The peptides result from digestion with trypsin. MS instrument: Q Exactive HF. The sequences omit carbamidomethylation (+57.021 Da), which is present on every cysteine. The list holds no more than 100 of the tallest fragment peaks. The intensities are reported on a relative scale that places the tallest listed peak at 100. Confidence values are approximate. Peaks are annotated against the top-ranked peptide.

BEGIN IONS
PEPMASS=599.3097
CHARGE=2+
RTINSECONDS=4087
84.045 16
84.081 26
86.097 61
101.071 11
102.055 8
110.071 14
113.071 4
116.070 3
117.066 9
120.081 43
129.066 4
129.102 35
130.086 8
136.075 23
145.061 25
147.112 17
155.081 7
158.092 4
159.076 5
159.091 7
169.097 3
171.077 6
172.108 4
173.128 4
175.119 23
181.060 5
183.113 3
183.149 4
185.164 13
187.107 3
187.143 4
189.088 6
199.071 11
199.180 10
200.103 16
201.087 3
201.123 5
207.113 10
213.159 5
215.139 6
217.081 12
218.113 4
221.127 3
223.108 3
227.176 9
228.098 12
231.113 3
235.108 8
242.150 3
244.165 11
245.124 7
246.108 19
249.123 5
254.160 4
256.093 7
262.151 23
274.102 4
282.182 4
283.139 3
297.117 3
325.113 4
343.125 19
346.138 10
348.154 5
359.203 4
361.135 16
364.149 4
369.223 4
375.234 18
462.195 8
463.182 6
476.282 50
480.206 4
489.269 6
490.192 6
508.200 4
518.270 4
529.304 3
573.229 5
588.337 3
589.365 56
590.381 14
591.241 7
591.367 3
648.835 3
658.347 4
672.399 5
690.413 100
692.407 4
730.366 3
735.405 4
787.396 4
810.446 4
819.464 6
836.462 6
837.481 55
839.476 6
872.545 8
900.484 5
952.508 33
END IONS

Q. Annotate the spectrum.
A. y1 +R 175.119; y2 +S 262.151; y3 +I 375.234; y4 +T 476.282; y5 +L 589.365; y6 +T 690.413; y7 +F 837.481; y8 +D 952.508; b2 +SG 145.061; b3 +T 246.108; b4 +D 361.135; b5 +F 508.200; y1-NH3 158.092; y2-NH3 245.124; y6-H2O 672.399; y7-H2O 819.464; b3-H2O 228.098; b4-H2O 343.125; b5-H2O 490.192; b6-H2O 591.241; a2 117.066; a3 218.113; a5 480.206; internal-GT 159.076; internal-IS-CO 173.128; internal-IS-H2O 183.113; internal-TL-CO 187.143; internal-TD-CO 189.088; internal-TD-H2O 199.071; internal-IS 201.123; internal-TL 215.139; internal-TD 217.081; internal-FT-CO 221.127; internal-FT-H2O 231.113; internal-FT 249.123; internal-GTD-H2O 256.093; internal-GTD 274.102; internal-TDF-H2O 346.138; internal-TDF 364.149; immonium L/I 86.097; immonium F 120.081

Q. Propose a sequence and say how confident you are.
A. SGTDFTLTISR (prob. 99%)